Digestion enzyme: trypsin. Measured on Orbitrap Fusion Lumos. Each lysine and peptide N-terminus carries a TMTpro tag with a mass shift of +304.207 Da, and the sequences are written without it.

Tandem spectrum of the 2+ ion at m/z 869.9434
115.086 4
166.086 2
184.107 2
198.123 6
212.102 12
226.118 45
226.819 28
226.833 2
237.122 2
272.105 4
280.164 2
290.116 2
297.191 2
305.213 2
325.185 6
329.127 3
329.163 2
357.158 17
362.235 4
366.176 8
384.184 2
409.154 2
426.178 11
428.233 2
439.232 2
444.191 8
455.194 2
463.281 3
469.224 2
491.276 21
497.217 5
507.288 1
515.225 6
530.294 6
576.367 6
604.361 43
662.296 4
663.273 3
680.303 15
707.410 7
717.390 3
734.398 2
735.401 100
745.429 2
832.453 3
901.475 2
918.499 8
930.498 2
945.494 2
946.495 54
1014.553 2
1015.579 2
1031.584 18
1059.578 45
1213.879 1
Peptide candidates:
  GEIMPNIPQMSAF	99%
Elemental formula: C71[13C]7H124N16[15N]2O22S2 | Theoretical neutral mass: 1737.8755 Da | Precursor mass error: -1.8 ppm | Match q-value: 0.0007 | Organism: Escherichia coli | Measured neutral mass: 1737.872 Da | Stretches of unproven order: P8-Q9, M10-S11
Peak assignments: y1+ (166.086); y2+ (237.122); y4+ (455.194); y6+ (680.303); b1+ (362.235); b2+ (491.276); b3+ (604.361); b4+ (735.401); b5+ (832.453); b6+ (946.495); b7+ (1059.578); y6-H2O+ (662.296); y6-NH3+ (663.273); b4-H2O+ (717.390); a2+ (463.281); a3+ (576.367); a4+ (707.410); a6+ (918.499); a7+ (1031.584); PN-CO internal (184.107); PQ-CO internal (198.123); PN internal (212.102); PQ internal (226.118); MSA-H2O internal (272.105); MSA internal (290.116); PNI internal (325.185); PQM internal (357.158); PQMS internal (444.191); PQMSA internal (515.225); whole tag (305.213)